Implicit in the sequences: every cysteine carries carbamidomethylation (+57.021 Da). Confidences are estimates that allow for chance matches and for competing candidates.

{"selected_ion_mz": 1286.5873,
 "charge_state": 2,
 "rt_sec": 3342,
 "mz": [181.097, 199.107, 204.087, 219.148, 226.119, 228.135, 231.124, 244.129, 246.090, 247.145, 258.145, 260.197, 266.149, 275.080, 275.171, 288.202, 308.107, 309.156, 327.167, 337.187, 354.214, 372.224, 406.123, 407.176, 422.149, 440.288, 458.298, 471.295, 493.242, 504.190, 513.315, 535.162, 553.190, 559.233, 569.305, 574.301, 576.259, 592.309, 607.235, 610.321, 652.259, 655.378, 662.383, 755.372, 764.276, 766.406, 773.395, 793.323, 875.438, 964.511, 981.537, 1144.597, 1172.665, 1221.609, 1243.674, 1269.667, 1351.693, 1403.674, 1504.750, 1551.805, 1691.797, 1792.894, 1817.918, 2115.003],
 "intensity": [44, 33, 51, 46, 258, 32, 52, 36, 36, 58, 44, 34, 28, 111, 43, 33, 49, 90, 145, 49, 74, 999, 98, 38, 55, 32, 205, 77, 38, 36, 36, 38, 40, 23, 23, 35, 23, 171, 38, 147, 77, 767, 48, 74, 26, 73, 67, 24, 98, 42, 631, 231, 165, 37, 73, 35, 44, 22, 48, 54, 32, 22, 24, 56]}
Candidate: VFCNMETGETCVYPTQPSVPQK (high)
Molecular formula: C110H170N28O37S3
Precursor error: +6.1 ppm
Bond coverage: 11 of 21
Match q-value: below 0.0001
Residues the ladder does not order: V1-F2, N4-M5, E6-E9, T10-C11, P14-Q16, P17-S18, Q21-K22
Assignments: 181.097 = int(PT-H2O), 199.107 = int(PT), 219.148 = a2, 226.119 = int(QP), 246.090 = int(NM), 247.145 = b2, 258.145 = y2-NH3, 275.080 = int(CN), 275.171 = y2, 308.107 = int(FC), 309.156 = int(PTQ-H2O), 327.167 = int(PTQ), 354.214 = y3-H2O, 372.224 = y3, 406.123 = int(CNM), 407.176 = b3, 422.149 = int(FCN), 471.295 = y4, 504.190 = b4-NH3, 535.162 = int(CNME), 553.190 = int(FCNM), 610.321 = int(PTQPSV), 652.259 = b5, 655.378 = y6, 764.276 = b6-NH3, 766.406 = y7-NH3, 964.511 = y9-NH3, 981.537 = y9, 1144.597 = y10, 1243.674 = y11, 1504.750 = y13

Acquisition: The sample was taken from Ovis aries. The protease here was trypsin. The mass spectrometer was Q Exactive.